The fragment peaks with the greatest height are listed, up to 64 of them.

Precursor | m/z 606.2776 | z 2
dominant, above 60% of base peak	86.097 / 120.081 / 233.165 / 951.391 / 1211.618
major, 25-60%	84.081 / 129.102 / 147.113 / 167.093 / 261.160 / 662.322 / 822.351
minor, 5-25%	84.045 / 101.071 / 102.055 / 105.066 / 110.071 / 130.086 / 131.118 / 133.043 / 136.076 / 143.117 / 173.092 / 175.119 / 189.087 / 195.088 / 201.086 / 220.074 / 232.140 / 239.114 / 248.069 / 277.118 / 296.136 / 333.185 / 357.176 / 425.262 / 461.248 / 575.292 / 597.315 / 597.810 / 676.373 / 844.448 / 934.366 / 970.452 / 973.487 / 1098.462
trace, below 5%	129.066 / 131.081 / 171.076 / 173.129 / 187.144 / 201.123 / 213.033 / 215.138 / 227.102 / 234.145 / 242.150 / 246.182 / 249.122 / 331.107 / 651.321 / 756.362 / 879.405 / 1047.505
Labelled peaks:
y1 +R 175.119
y2 +G 232.140
y3 +T 333.185
y4 +Q 461.248
y5 +N 575.292
y6 +S 662.322
y7 +C(cam) 822.351
y8 +E 951.391
y9 +F 1098.462
b2 +LF 261.160
y8-NH3 934.366
a2 233.165
internal C(cam)S-CO 220.074
internal C(cam)S 248.069
internal FE-CO 249.122
internal FE 277.118
imm(E-H2O) 84.045
imm(L/I) 86.097
imm(Q) 101.071
imm(E) 102.055
imm(F) 120.081
imm(C(cam)) 133.043
Interpretation: LFEC(cam)SNQTGR - very strong, 99%
Chemical formula: C49H78N16O18S | Theoretical neutral mass: 1210.5401 Da | Mass error: +0.5 ppm | Share of listed intensity explained: 53% | Bond coverage: 9 of 9 | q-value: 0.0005 | Species: Mus musculus | Observed mass: 1210.541 Da | Residues the ladder does not order: none

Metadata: The specimen is from Mus musculus. Experimental condition: strain: NOD; material: pancreatic islets. The sample was digested using trypsin. Instrument of acquisition: timsTOF. Fragments with a clear isotope pattern were recalculated as singly charged ions.